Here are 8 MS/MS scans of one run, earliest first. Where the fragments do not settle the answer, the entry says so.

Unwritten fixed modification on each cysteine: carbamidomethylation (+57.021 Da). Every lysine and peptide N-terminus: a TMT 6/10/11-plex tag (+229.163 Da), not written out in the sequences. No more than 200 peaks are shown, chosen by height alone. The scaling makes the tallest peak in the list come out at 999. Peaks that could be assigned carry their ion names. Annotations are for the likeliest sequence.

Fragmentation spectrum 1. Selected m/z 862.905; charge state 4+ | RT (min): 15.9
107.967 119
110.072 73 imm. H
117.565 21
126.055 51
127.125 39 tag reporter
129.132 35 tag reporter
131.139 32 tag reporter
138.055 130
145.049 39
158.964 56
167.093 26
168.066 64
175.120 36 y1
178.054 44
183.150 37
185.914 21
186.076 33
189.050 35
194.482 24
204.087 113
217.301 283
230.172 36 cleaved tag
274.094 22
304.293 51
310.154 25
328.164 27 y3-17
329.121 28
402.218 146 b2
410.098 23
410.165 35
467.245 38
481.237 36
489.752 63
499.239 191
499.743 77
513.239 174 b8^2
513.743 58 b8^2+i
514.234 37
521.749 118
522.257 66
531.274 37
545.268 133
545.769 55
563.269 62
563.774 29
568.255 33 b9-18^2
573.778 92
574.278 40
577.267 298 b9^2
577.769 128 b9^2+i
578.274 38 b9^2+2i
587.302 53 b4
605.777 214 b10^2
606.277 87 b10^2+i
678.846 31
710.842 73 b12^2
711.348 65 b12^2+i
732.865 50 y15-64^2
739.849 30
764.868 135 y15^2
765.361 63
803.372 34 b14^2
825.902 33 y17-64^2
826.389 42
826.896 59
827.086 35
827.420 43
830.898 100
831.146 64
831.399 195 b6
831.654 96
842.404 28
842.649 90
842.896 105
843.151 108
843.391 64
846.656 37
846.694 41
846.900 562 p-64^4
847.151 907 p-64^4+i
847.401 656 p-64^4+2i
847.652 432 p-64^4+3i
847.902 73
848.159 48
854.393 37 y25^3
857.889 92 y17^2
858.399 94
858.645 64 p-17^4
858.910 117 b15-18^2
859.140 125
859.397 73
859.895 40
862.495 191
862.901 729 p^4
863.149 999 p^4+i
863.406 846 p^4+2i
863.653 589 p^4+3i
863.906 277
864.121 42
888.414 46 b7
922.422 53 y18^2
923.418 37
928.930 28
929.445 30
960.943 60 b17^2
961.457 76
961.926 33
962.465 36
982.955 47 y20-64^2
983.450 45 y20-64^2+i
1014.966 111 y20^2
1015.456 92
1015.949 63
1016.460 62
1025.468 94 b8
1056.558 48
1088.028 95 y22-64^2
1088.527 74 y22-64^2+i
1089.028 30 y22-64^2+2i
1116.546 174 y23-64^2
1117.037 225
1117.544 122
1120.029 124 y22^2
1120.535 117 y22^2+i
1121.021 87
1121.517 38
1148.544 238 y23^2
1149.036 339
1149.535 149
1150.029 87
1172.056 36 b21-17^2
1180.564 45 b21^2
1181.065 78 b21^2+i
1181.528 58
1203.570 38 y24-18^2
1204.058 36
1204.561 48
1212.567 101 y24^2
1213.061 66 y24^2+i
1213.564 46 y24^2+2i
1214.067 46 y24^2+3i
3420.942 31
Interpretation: GDQGPM[Oxidation]GHQGPIGQEGEP[Oxidation]GRP[Oxidation]GSP[Oxidation]GLP[Oxidation]GM[Oxidation]P[Oxidation]GR
Confidence in the match: doubtful, 30%
Next best: GDQGP[Oxidation]MGHQGPIGQEGEP[Oxidation]GRP[Oxidation]GSP[Oxidation]GLP[Oxidation]GM[Oxidation]P[Oxidation]GR - doubtful, 10%; other - tentative, 60%

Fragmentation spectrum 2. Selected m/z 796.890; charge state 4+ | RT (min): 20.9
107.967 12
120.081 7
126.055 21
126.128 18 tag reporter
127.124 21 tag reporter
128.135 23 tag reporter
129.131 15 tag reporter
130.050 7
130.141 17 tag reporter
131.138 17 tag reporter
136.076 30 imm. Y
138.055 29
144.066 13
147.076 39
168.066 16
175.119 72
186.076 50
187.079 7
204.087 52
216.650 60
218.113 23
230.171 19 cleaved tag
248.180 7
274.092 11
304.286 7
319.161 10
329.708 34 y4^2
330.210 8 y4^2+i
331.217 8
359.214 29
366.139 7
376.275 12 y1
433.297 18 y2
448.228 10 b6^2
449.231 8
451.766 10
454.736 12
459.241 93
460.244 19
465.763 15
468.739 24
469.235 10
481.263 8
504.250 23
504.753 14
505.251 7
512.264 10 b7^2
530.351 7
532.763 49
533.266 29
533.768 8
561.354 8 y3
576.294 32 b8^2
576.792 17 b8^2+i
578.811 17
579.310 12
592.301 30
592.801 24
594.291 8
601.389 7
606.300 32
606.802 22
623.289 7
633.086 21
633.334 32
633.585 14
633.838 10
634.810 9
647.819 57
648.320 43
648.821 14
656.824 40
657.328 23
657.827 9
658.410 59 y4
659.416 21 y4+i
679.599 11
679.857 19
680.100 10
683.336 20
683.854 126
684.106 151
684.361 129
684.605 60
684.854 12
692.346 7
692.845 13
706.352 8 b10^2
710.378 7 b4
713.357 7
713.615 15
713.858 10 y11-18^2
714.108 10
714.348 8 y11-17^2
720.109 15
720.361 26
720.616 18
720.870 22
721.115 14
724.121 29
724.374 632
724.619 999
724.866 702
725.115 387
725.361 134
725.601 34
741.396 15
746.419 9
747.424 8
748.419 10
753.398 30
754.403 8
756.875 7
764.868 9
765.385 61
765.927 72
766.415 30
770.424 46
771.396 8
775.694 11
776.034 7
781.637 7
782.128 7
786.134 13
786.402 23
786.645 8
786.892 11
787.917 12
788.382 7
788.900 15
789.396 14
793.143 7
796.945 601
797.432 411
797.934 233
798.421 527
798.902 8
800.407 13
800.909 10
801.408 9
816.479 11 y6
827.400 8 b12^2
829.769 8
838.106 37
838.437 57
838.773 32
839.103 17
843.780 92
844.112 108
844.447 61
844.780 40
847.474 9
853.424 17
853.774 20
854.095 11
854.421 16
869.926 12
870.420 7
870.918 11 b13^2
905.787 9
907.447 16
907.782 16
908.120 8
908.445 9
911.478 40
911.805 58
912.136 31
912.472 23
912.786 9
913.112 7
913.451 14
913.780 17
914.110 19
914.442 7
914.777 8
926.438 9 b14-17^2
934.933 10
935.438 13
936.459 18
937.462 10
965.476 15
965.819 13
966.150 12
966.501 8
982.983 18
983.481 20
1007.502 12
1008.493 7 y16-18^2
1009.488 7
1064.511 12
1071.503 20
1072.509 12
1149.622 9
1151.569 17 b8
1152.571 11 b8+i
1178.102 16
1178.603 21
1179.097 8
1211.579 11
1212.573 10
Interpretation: QSHQGQQQPYNQSQYSSYGTPQGK
Confidence in the match: leaning, 75%
Next best: other - doubtful, 25%

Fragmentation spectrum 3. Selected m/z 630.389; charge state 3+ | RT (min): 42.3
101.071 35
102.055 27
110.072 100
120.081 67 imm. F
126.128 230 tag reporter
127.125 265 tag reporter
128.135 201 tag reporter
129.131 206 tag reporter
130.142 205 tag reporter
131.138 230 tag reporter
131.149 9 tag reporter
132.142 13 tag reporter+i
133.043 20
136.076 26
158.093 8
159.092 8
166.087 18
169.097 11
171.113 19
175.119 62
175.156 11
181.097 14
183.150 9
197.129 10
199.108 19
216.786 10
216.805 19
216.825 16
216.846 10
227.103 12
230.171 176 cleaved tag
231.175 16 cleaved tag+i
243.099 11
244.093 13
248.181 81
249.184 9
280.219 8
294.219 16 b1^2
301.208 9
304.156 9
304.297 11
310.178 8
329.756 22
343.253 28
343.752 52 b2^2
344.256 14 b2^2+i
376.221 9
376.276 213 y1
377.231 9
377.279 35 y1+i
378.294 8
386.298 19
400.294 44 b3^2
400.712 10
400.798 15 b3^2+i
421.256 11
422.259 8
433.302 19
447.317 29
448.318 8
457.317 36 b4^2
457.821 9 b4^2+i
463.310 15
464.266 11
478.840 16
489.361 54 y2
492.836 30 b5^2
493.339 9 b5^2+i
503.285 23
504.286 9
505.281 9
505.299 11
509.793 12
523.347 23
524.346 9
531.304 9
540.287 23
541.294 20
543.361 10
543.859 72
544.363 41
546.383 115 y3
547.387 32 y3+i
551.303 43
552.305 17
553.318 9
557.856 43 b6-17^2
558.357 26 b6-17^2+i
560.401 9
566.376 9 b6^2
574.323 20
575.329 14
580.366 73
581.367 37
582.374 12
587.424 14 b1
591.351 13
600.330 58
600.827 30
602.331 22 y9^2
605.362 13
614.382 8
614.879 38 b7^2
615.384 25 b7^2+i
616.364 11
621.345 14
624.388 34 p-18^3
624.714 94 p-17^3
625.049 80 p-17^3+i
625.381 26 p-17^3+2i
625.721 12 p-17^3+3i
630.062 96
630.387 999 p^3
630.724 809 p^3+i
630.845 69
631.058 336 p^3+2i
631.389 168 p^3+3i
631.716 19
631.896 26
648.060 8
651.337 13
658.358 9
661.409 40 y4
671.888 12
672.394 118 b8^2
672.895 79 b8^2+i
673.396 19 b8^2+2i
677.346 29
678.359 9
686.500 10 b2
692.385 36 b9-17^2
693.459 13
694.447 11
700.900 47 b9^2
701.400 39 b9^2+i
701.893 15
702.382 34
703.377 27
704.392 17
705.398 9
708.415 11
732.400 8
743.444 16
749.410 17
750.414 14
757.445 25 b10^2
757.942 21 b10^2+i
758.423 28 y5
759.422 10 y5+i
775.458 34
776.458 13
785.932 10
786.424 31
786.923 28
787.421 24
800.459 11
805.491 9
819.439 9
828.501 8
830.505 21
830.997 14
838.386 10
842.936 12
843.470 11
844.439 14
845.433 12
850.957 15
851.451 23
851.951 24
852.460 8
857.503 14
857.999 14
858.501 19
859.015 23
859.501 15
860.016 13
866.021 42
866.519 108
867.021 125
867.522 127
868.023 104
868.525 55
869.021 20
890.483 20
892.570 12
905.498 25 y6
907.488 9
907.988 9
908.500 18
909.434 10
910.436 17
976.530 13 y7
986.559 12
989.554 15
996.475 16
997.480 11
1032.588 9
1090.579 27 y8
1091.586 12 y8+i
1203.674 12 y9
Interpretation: KVINAFN[Ammonia-loss]DGLK
Confidence in the match: tentative, 40%
Next best: other - tentative, 60%

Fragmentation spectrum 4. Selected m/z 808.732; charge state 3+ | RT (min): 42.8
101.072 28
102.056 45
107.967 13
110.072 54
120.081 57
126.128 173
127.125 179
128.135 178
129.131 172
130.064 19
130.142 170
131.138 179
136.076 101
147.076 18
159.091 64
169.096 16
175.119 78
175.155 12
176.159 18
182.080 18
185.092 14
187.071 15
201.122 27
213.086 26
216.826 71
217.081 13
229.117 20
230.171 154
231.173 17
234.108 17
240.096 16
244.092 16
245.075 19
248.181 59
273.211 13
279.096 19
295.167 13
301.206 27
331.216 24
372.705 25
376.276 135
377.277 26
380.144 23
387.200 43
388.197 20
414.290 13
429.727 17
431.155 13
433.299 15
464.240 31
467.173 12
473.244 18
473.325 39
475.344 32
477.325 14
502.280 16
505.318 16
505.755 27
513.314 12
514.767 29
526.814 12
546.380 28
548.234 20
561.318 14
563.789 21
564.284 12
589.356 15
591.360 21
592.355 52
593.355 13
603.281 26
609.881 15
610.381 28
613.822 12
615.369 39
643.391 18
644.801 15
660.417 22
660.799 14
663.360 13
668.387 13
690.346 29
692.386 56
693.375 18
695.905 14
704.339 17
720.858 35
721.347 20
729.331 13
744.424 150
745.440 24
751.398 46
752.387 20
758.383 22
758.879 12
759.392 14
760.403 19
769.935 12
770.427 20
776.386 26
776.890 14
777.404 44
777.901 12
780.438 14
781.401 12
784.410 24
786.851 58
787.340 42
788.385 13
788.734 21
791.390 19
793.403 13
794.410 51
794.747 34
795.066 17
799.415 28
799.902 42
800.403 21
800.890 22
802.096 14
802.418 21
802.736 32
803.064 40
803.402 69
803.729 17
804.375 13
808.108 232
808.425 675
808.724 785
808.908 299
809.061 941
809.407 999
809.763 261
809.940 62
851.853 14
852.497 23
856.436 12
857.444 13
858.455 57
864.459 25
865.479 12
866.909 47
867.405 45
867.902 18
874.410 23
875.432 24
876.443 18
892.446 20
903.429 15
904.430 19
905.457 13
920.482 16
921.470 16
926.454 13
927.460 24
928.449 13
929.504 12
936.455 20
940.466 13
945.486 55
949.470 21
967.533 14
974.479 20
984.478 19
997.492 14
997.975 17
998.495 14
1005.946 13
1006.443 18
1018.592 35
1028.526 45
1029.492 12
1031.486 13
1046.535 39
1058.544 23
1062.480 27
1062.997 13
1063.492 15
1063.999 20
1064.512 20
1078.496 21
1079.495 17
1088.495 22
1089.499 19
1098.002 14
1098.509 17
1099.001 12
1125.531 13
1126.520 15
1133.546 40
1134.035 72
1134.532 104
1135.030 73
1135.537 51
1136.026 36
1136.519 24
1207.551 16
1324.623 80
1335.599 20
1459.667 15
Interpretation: no reliable match

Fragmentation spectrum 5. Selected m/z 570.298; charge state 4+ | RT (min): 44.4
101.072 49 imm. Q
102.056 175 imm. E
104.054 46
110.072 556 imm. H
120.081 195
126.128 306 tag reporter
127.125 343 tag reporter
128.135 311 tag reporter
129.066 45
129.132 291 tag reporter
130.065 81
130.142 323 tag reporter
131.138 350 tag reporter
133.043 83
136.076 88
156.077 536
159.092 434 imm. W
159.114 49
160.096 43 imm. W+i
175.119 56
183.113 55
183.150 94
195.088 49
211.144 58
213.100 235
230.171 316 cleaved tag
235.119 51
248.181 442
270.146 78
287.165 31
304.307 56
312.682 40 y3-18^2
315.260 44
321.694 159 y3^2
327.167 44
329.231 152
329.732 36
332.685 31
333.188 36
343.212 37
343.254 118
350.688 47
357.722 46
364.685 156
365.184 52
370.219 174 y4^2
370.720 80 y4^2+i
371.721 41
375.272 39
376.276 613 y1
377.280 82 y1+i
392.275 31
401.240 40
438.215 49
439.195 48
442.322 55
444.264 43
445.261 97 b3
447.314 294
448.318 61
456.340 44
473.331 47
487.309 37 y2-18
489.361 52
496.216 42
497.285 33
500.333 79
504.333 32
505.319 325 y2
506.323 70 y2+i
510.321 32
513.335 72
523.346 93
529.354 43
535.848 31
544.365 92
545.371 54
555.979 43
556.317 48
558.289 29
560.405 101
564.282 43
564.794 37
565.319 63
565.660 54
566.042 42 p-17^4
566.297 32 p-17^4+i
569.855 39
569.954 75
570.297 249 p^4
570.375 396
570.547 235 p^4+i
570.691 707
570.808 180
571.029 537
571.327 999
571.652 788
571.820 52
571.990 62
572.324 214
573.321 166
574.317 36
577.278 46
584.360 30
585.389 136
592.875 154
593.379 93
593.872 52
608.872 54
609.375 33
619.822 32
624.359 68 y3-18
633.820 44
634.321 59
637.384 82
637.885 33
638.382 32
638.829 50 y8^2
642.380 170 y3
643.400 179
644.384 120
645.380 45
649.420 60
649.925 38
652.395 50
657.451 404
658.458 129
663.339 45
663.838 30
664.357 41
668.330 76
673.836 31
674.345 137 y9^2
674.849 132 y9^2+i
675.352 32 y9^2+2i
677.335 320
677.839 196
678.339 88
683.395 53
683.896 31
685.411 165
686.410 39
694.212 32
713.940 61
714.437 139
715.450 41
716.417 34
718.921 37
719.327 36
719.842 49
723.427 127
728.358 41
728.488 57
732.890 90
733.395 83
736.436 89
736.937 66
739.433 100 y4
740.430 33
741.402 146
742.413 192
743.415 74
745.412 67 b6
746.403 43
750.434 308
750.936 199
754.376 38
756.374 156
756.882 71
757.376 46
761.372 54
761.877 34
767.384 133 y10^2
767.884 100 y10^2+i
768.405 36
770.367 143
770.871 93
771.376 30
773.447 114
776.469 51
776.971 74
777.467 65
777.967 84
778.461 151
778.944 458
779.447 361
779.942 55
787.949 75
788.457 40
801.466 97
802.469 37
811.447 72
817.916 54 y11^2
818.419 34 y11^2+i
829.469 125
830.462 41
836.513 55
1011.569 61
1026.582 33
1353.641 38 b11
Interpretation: SGAQATWAELSWPHEK with a sodium ion in place of a proton (+21.982 Da); the site is not settled
Confidence in the match: fairly confident, 90%

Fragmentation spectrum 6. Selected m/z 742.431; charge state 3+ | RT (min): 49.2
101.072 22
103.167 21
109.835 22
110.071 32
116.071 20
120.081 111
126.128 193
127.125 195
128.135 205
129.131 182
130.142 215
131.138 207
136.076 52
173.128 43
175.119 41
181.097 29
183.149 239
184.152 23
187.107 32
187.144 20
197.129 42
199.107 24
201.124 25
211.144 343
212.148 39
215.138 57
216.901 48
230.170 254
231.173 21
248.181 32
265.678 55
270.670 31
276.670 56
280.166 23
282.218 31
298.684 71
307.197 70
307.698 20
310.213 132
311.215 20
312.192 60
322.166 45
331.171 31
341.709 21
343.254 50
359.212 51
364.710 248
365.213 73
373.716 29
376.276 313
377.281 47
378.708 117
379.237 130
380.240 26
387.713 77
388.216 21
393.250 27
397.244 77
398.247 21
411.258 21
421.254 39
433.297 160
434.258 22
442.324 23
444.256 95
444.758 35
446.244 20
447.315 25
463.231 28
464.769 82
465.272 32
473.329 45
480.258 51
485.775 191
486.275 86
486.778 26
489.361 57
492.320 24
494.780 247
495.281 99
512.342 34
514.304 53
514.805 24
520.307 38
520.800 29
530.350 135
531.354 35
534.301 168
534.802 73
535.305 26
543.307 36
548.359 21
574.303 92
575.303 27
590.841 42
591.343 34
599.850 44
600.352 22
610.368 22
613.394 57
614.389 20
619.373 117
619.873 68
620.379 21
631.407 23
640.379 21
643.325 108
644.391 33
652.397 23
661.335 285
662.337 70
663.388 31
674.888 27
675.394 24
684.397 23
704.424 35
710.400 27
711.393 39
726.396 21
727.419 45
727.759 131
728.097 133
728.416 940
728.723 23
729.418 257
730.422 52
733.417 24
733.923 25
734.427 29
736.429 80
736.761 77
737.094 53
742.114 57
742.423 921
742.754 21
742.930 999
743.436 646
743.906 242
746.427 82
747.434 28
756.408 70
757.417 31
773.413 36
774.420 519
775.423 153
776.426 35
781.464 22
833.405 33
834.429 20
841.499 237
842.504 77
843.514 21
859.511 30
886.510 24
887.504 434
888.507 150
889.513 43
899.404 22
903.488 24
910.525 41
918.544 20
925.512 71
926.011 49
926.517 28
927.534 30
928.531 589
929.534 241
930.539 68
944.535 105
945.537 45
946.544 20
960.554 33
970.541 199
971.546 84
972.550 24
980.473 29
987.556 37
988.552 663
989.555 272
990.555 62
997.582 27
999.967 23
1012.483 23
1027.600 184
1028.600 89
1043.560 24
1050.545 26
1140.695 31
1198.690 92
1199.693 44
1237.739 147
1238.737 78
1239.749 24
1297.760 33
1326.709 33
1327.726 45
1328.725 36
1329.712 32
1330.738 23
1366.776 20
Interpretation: unknown

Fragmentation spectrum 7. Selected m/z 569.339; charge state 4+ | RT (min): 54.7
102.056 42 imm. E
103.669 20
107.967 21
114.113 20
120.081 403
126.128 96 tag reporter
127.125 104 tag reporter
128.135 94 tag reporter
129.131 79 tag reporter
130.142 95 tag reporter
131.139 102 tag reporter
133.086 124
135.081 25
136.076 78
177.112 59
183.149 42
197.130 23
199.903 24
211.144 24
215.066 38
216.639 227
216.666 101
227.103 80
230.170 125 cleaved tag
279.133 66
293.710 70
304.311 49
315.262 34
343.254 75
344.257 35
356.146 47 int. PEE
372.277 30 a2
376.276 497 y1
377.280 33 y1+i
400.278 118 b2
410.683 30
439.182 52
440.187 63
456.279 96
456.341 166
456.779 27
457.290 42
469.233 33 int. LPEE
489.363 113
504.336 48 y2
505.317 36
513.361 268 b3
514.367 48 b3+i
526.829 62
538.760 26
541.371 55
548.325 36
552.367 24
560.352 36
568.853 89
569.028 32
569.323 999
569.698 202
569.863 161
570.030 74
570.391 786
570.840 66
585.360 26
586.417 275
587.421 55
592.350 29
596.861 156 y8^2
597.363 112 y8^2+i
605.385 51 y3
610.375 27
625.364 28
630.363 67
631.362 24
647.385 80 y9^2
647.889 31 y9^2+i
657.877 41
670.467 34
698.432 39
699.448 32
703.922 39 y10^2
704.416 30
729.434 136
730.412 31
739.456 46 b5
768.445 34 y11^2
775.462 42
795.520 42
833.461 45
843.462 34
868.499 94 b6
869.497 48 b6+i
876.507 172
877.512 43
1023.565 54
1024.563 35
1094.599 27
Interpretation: GLLPEELTPLILETQK and a sodium ion in place of a proton (+21.982 Da), position not fixed by the fragments
Confidence in the match: fairly confident, 90%

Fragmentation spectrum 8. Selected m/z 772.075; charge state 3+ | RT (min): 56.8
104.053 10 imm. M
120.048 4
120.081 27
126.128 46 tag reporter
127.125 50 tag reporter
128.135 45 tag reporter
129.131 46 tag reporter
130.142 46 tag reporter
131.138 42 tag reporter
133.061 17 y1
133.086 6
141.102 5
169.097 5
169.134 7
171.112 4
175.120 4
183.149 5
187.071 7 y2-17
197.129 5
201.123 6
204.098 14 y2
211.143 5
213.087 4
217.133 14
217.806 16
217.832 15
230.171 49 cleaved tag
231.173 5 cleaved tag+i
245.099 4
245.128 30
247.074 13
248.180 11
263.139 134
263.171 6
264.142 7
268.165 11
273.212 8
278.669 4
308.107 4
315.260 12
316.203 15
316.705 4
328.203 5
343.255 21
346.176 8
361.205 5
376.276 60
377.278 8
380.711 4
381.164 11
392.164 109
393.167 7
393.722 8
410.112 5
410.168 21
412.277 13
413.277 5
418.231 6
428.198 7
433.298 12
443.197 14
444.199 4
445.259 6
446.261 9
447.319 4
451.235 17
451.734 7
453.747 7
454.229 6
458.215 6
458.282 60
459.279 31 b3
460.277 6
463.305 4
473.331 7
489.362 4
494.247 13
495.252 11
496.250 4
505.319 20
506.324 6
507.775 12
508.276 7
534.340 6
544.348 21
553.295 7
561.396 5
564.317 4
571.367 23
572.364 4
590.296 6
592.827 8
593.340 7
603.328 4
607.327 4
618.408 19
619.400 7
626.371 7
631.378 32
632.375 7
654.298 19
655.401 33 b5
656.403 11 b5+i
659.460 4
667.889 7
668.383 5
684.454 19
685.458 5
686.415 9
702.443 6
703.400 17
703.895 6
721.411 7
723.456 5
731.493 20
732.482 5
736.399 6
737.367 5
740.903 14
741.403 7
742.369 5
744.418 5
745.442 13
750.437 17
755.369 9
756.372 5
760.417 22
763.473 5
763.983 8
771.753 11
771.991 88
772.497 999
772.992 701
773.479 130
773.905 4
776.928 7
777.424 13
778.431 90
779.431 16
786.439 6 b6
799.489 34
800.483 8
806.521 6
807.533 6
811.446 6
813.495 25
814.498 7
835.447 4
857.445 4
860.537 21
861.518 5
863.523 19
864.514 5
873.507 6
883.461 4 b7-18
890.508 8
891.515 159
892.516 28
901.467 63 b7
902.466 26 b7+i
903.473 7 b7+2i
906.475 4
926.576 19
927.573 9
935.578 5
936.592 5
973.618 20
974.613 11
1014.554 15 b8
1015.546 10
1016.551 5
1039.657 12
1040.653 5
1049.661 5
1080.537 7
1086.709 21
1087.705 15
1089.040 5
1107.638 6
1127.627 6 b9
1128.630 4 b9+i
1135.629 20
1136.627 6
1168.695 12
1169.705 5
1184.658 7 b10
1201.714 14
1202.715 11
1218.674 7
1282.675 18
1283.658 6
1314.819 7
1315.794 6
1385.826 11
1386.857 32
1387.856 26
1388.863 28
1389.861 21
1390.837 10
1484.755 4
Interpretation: SAAPVMDLLGLDAPVACSIAN
Confidence in the match: fairly confident, 90%
Matched intensity: 12%
Peptide ends: one end was not made by the enzyme

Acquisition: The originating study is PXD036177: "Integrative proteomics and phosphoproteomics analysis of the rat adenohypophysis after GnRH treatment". Source organism: Rattus norvegicus. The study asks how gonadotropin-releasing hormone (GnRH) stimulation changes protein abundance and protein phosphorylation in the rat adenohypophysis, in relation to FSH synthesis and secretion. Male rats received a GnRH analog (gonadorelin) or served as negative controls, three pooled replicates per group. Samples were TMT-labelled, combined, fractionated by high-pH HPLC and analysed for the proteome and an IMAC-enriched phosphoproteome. Sample details: material: adenohypophysis; multiplexed conditions: negative control and GnRH (gonadorelin) treated. The enzyme used for digestion was trypsin. The peptide ions were fragmented by HCD; the mass spectrometer was Q Exactive HF.